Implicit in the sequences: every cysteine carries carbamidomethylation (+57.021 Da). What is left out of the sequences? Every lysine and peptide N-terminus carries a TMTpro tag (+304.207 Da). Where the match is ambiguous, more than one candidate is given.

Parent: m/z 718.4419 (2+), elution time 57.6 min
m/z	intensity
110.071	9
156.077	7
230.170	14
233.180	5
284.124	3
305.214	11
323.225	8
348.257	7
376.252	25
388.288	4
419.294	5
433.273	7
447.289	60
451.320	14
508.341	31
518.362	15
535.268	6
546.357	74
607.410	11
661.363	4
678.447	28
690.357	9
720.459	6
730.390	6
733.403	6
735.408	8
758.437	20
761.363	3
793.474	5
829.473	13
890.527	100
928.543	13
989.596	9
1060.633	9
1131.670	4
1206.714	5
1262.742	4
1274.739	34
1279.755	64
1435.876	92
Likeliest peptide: AAVPDAVGK, 99%
Elemental formula: C52[13C]14H112N12[15N]4O18
Theoretical neutral mass: 1434.8692 Da
Explained intensity: 72%
Bonds covered: 8 of 8
Residues the ladder does not order: none
Annotated peaks:
| m/z | ion |
|---|---|
| 451.320 | y1 |
| 508.341 | y2 |
| 607.410 | y3 |
| 678.447 | y4 |
| 793.474 | y5 |
| 890.527 | y6 |
| 989.596 | y7 |
| 1060.633 | y8 |
| 376.252 | b1 |
| 447.289 | b2 |
| 546.357 | b3 |
| 758.437 | b5 |
| 829.473 | b6 |
| 928.543 | b7 |
| 348.257 | a1 |
| 419.294 | a2 |
| 518.362 | a3 |
| 1435.876 | precursor |
| 284.124 | int PDA |
| 305.214 | whole tag |

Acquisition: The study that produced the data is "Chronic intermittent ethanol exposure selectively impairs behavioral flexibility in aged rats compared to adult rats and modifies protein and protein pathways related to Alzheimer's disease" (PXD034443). Material from Rattus norvegicus was analysed. Experimental condition: material: hippocampus; time: young adult (8 weeks old at start); tmt mix: ethanol gavage and water gavage rats; fraction: 6. Proteolysis: trypsin. MS instrument: Q Exactive HF.